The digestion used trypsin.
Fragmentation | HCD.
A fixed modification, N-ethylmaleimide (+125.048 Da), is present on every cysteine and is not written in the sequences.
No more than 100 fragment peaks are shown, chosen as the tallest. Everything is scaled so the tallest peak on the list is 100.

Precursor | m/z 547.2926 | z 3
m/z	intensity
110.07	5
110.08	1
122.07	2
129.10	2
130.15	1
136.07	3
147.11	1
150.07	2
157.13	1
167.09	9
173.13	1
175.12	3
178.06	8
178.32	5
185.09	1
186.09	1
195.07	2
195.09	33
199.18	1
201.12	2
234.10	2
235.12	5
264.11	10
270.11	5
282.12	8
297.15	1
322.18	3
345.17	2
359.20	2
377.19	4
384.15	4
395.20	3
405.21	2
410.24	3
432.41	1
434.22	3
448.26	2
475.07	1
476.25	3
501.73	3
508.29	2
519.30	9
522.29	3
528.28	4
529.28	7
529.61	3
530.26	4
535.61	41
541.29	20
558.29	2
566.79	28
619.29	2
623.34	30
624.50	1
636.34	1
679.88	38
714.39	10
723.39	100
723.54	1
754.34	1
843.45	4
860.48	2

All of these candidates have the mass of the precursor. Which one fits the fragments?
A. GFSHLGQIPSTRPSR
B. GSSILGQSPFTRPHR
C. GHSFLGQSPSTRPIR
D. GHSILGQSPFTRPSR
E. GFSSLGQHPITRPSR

Option D, GHSILGQSPFTRPSR. Count the b and y ions that match: 2 for A, 1 for B, 5 for C, 11 for D and 2 for E.

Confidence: secure
Assigned peaks: y13++ at 723.39, y12++ at 679.88, b2 at 195.09, y11++ at 623.34, y10++ at 566.79, prec-H2O+++ at 541.29, y13-H2O++ at 714.39, b3-H2O at 264.11, a2 at 167.09, b3 at 282.12, y9-H2O++ at 529.28, imm. H at 110.07, b4-H2O at 377.19, y7-NH3 at 843.45, y14+++ at 528.28, b4 at 395.20, y1 at 175.12, b5 at 508.29, int(SI) at 201.12, y3 at 359.20, y7 at 860.48, y10-NH3++ at 558.29, int(SI-CO) at 173.13, int(SP) at 185.09, int(GQ) at 186.09